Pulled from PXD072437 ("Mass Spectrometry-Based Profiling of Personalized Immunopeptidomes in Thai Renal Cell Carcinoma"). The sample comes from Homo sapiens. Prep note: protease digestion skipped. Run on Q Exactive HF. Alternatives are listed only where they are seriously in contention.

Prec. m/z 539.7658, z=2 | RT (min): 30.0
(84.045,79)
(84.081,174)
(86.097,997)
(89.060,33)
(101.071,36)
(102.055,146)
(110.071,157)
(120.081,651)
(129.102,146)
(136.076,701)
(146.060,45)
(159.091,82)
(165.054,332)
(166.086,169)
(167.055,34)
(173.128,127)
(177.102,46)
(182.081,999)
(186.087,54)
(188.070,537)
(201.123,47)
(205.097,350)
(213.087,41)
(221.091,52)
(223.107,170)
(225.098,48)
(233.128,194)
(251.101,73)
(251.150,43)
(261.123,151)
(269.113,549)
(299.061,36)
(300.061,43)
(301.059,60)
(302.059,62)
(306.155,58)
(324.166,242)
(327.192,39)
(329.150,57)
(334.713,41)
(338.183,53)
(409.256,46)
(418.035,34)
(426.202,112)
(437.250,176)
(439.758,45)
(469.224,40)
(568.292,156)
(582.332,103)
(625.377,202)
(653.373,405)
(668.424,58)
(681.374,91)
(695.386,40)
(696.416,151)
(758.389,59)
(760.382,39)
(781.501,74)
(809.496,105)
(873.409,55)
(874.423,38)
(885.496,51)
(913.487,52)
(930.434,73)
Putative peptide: VSHIMLESY
Match probability: 99%
Modified residues: none
Chemical formula: C48H75N11O15S
Monoisotopic mass: 1077.5165 Da
Backbone bonds with an ion: 6 of 8
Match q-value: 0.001
Species: Homo sapiens
Neutral mass: 1077.517 Da
Matched peaks: [(182.081, "y1"), (269.113, "y2"), (324.166, "b3"), (437.250, "b4"), (568.292, "b5"), (681.374, "b6"), (251.101, "y2-H2O"), (306.155, "b3-H2O"), (409.256, "a4"), (653.373, "a6"), (225.098, "internal SH"), (251.150, "internal HI"), (338.183, "internal SHI"), (469.224, "internal SHIM"), (84.045, "immonium E-H2O"), (86.097, "immonium L/I"), (102.055, "immonium E"), (110.071, "immonium H"), (136.076, "immonium Y")]